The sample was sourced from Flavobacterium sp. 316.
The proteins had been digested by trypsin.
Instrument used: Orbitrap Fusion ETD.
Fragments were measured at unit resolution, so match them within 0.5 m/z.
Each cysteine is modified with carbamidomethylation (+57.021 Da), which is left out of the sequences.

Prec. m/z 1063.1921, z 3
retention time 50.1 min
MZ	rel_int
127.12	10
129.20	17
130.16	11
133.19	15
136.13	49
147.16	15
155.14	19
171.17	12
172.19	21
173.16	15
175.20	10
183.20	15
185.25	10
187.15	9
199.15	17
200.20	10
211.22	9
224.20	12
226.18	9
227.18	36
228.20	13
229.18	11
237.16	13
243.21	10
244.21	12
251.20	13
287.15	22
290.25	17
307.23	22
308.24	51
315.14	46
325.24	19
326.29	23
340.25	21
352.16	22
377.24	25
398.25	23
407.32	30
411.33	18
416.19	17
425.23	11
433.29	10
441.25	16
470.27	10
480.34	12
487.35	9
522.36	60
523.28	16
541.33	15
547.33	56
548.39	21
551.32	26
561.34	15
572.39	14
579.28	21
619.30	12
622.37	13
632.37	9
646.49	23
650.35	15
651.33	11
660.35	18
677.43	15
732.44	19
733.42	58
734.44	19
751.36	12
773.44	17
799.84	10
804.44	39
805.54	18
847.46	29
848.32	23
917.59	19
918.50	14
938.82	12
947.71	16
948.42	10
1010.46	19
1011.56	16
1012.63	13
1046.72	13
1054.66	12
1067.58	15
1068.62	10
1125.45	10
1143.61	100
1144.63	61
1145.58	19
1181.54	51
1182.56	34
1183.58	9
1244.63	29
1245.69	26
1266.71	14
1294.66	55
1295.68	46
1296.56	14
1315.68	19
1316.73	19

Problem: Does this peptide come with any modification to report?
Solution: None.

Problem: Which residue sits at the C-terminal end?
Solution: Lysine, K.

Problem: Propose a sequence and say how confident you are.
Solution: GLHVEPIDYGNVPGCTYATPEIASVGLTEK
Est. probability: 98%

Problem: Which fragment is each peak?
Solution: 147.16 [y1]; 377.24 [y3]; 547.33 [y5]; 646.49 [y6]; 733.42 [y7]; 804.44 [y8]; 917.59 [y9]; 1046.72 [y10]; 1143.61 [y11]; 1244.63 [y12]; 1315.68 [y13]; 947.71 [y18++]; 171.17 [b2]; 308.24 [b3]; 407.32 [b4]; 541.33 [b10++]; 1294.66 [b12]; 1266.71 [a12]; 136.13 [imm(Y)]; 548.39 [y5 13C]; 734.44 [y7 13C]; 805.54 [y8 13C]; 918.50 [y9 13C]; 1144.63 [y11 13C]; 1245.69 [y12 13C]; 1295.68 [b12 13C]; 1316.73 [y13 13C]

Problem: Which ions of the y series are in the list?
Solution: y1, y3, y5, y6, y7, y8, y9, y10, y11, y12, y13 and y18.

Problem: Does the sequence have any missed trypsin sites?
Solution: Zero missed sites.

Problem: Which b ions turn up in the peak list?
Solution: b2, b3, b4, b10 and b12.